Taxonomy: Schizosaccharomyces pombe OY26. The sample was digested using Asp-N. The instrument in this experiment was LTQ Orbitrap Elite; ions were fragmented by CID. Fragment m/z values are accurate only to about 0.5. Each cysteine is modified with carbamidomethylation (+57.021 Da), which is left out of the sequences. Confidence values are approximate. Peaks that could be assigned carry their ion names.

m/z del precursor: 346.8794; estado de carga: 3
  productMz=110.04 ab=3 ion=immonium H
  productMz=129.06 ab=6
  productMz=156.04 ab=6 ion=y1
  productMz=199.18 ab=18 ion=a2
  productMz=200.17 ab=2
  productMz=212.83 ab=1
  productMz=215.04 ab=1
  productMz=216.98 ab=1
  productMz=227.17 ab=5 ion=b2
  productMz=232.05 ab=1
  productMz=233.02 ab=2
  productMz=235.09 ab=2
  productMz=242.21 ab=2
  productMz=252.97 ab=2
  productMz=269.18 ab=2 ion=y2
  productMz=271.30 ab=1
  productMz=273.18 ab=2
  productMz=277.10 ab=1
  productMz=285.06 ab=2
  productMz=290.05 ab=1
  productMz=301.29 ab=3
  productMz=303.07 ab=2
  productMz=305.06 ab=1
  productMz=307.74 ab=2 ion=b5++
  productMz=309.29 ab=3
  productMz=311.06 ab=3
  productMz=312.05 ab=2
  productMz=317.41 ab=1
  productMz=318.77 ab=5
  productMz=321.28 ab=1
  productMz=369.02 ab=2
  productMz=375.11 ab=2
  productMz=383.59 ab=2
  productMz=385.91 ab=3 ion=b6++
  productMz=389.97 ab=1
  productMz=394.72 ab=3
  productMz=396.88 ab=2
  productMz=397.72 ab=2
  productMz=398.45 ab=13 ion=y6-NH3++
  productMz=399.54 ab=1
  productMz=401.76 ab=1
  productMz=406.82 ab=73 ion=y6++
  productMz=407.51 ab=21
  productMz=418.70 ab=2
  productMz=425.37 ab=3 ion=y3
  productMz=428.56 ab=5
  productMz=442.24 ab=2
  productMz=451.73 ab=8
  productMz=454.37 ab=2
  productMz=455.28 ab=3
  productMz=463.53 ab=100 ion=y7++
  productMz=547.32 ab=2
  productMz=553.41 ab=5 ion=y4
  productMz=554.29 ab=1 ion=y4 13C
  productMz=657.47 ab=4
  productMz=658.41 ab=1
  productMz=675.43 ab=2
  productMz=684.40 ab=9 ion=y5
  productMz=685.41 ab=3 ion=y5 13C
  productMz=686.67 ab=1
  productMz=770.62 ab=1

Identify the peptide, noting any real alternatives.
LLKMQRIH
Estimated probability: 99%
Next best: none

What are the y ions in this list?
y1, y2, y3, y4, y5, y6 and y7.

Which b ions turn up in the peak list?
b2, b5 and b6.

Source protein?
26S proteasome regulatory subunit 4 homolog (mts2, P36612), residues 69 to 76.

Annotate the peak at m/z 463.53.
Peak m/z 463.53 -> y7++: the last 7 residues (LKMQRIH), charge 2+.